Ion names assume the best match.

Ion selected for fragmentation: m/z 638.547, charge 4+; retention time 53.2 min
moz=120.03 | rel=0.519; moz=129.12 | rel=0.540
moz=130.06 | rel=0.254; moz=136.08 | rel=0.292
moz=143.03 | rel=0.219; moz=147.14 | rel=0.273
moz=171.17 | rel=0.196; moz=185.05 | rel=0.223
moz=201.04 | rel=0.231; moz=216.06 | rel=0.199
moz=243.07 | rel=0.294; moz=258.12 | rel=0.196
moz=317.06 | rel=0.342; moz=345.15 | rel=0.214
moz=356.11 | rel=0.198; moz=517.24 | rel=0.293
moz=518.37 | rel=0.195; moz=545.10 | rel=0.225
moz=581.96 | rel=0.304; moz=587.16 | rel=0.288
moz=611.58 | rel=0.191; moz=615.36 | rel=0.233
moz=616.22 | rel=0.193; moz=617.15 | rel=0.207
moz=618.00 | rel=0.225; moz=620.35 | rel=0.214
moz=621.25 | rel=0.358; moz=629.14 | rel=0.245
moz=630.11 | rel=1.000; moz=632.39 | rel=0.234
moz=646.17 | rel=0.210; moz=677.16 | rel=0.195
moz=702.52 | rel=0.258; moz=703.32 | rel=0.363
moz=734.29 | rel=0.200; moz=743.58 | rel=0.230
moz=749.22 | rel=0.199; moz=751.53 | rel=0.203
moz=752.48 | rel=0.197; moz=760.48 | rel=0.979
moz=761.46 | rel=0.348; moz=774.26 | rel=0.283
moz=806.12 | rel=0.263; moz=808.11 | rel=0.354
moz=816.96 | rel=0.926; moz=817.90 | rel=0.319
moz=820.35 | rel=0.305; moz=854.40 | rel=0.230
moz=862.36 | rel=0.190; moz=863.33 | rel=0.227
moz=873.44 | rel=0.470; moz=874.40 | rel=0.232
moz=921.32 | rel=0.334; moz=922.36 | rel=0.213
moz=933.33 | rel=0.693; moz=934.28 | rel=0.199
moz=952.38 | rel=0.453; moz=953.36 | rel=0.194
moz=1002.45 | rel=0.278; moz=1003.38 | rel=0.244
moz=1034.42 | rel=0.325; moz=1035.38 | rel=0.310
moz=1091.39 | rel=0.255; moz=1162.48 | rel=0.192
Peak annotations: {"immonium F": 120.03, "y1-H2O": 129.12, "immonium Y": 136.08, "y1": 147.14, "y2-H2O": 258.12, "y4": 517.24, "y14³⁺": 545.10, "y5": 646.17, "b6": 677.16, "y12²⁺": 703.32, "y13-H2O²⁺": 751.53, "y13²⁺": 760.48, "b7": 806.12, "y14²⁺": 816.96, "y7": 862.36, "y15²⁺": 873.44, "y8": 933.33, "y8 isotope": 934.28, "y17²⁺": 1002.45}
Peptide matches: {"FNDDGQELIDGNHYASEEIKEK": "confident, 99%"}
PTMs: none
Calculated monoisotopic mass: 2550.1510 Da
Explained intensity: 38%
Backbone bonds with an ion: 11 of 21
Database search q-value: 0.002
Source protein: Spectrin alpha chain (A0A913XIN2)
Organism: Exaiptasia diaphana

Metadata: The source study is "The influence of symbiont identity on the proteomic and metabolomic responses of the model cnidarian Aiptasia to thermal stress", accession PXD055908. The sample derives from Exaiptasia diaphana. The study asks how the identity of the dinoflagellate symbiont (native Breviolum minutum versus non-native Symbiodinium microadriaticum or Durusdinium trenchii) shapes the host proteome and metabolome response of the anemone Aiptasia to heat stress. Inoculated anemones were kept at control temperature or ramped to 32 °C, with 5 replicate jars per symbiont and temperature, and the host fraction was analysed. Peptides were generated by digestion with trypsin. The fragmentation method was HCD, and the measurements were made on Orbitrap Fusion Lumos. Expect fragment mass errors of up to 0.5 m/z.